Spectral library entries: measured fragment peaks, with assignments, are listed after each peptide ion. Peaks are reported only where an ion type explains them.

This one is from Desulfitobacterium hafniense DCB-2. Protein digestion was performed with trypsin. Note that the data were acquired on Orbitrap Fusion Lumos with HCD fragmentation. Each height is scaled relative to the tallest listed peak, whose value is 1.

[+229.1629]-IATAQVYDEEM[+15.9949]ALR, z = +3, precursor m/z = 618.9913
BEGIN PEAKS
101.072 0.082 [imm Q]
136.077 0.615 [imm Y]
158.094 0.044 [y1-NH3]
175.121 0.247 [y1]
200.105 0.048 [int(AQ)]
217.084 0.036 [int(DE-CO)]
230.173 0.166 [tag ion]
245.079 0.068 [int(DE)]
251.105 0.053 [int(YD-CO)]
271.179 0.060 [y2-NH3]
279.100 0.088 [int(YD)]
288.206 0.073 [y2]
315.263 0.117 [a1]
342.217 0.027 [y3-NH3]
343.258 0.236 [b1]
359.244 0.108 [y3]
374.124 0.043 [int(DEE)]
386.301 0.031 [a2]
408.145 0.032 [int(YDE)]
414.296 0.317 [b2]
442.282 0.167 [y4-CH4SO]
487.350 0.058 [a3]
497.334 0.363 [b3-H2O]
506.281 0.055 [y4]
515.345 0.685 [b3]
558.388 0.104 [a4]
568.372 0.125 [b4-H2O]
571.326 0.180 [y5-CH4SO]
586.383 0.708 [b4]
635.325 0.069 [y5]
686.448 0.212 [a5]
700.370 0.342 [y6-CH4SO]
714.443 1.000 [b5]
746.359 0.027 [y6-H2O]
764.369 0.091 [y6]
785.517 0.038 [a6]
796.486 0.029 [b6-NH3]
813.512 0.154 [b6]
815.398 0.468 [y7-CH4SO]
879.397 0.146 [y7]
978.463 0.447 [y8-CH4SO]
1042.462 0.085 [y8]
1077.532 0.115 [y9-CH4SO]
END PEAKS
Estimated confidence: 99%

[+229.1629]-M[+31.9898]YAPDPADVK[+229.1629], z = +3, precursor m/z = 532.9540
BEGIN PEAKS
136.077 0.190 [imm Y]
230.172 1.000 [tag ion]
376.279 0.904 [y1]
393.204 0.108 [b1]
475.348 0.298 [y2]
556.269 0.223 [b2]
590.376 0.310 [y3]
627.306 0.389 [b3]
661.413 0.185 [y4]
839.387 0.574 [b5]
END PEAKS
Estimated confidence: 90%

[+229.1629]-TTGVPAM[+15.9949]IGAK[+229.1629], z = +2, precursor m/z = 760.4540
BEGIN PEAKS
141.103 0.049 [int(PA-CO)]
169.098 0.112 [int(PA)]
230.172 0.803 [tag ion]
303.225 0.162 [a1]
316.135 0.084 [int(PAM[+15.9949])]
331.220 0.274 [b1]
376.278 0.308 [y1]
404.274 0.078 [a2]
414.258 0.040 [b2-H2O]
432.269 0.229 [b2]
447.316 0.141 [y2]
461.295 0.114 [a3]
471.280 0.087 [b3-H2O]
489.290 1.000 [b3]
504.338 0.487 [y3]
560.364 0.885 [a4]
588.359 0.726 [b4]
600.396 0.030 [y4-NH3]
617.423 0.207 [y4]
685.412 0.045 [b5]
700.460 0.216 [y5-CH4SO]
728.455 0.345 [a6]
756.450 0.176 [b6]
771.498 0.087 [y6-CH4SO]
839.487 0.116 [b7-CH4SO]
868.551 0.844 [y7-CH4SO]
932.549 0.039 [y7]
952.571 0.040 [b8-CH4SO]
1009.594 0.041 [b9-CH4SO]
1024.642 0.058 [y9-CH4SO]
1125.690 0.067 [y10-CH4SO]
END PEAKS
Estimated confidence: 99%

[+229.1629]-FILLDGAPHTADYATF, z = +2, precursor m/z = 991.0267
BEGIN PEAKS
110.072 0.172 [imm H]
136.077 0.056 [imm Y]
173.093 0.046 [int(TA)]
207.126 0.352 [int(PH-CO)]
229.120 0.057 [int(LD)]
230.172 0.353 [tag ion]
235.121 0.695 [int(PH)]
239.116 0.076 [int(HT)]
267.136 0.033 [y2]
286.142 0.044 [int(LDG)]
288.121 0.090 [int(TAD)]
318.159 0.086 [int(PHT-H2O)]
336.169 0.080 [int(PHT)]
349.247 0.168 [a1]
350.137 0.033 [int(ADY)]
363.181 0.041 [int(GAPH)]
377.242 0.452 [b1]
425.182 0.109 [int(HTAD)]
462.332 0.104 [a2]
490.327 0.509 [b2]
522.235 0.238 [int(PHTAD)]
575.417 0.053 [a3]
597.353 0.112 [b9++]
597.854 0.132 [b9++ isotope]
603.412 0.594 [b3]
638.871 0.051 [b10-H2O++]
647.877 0.057 [b10++]
648.378 0.081 [b10++ isotope]
716.497 0.227 [b4]
731.904 0.039 [b12-H2O++]
740.909 0.113 [b12++]
831.524 0.546 [b5]
888.546 0.787 [b6]
931.588 0.291 [a7]
941.573 0.043 [b7-H2O]
959.583 1.000 [b7]
END PEAKS
Estimated confidence: 99%